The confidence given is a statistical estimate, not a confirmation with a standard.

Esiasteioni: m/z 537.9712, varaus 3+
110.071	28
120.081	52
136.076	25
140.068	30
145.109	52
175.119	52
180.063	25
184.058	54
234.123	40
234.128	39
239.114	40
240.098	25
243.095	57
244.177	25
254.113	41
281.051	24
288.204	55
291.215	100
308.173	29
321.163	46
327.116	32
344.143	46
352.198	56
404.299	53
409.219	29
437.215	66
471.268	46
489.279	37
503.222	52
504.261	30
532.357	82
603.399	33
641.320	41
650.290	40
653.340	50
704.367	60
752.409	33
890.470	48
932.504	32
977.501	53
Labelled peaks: 291.215 -> y1 | 404.299 -> y2 | 532.357 -> y4 | 603.399 -> y5 | 239.114 -> b2 | 352.198 -> b3 | 653.340 -> b6 | 752.409 -> b7 | 110.071 -> immonium H | 120.081 -> immonium F | 145.109 -> whole tag
Top hit: THLPGFVEQAGALK[iTRAQ4plex]
Probability: 99%
Mods: an iTRAQ 4-plex tag on K14 | Precursor error: +1.0 ppm | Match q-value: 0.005 | Protein's organism: Mus musculus | Order not fixed by the main ion series: T1-H2, P4-F6, E8-Q9, G11-A12

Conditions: The biological source of the sample is Mus musculus. The sample was digested using trypsin. Data were collected on Q Exactive.